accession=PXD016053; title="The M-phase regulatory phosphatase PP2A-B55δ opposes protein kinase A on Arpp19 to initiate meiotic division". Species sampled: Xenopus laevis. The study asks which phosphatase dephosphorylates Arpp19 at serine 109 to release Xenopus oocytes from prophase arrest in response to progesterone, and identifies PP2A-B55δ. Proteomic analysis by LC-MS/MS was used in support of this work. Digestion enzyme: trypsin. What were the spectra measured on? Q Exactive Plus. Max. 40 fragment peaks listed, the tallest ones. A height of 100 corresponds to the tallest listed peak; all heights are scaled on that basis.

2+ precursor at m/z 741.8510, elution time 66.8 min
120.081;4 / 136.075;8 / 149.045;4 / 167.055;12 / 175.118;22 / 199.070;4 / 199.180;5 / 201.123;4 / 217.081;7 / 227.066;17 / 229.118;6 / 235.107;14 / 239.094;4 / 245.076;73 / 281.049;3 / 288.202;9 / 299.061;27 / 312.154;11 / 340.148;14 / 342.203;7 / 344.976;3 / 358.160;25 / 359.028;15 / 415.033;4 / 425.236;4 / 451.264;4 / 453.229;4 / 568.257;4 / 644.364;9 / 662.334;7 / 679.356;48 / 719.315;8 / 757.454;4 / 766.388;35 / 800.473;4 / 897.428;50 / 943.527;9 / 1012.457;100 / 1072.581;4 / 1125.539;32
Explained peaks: 136.075 (imm Y), 175.118 (y1), 201.123 (internal-DL-28), 217.081 (a2), 227.066 (b2-18), 229.118 (internal-DL), 245.076 (b2), 288.202 (y2), 340.148 (b3-18), 342.203 (internal-DLL), 358.160 (b3), 451.264 (y3), 453.229 (b4-18), 568.257 (b5-18), 662.334 (y5-17), 679.356 (y5), 766.388 (y6), 897.428 (y7), 1012.457 (y8), 1125.539 (y9)
Putative IDs:
* EDLLDMSPMYLR - almost certain
Modifications: none; Molecular formula: C64H103N15O21S2; Theoretical neutral mass: 1481.6894 Da; Intensity explained: 76%; Cleavages seen: 9 of 11; Stretches of unproven order: E1-D2, P8-M9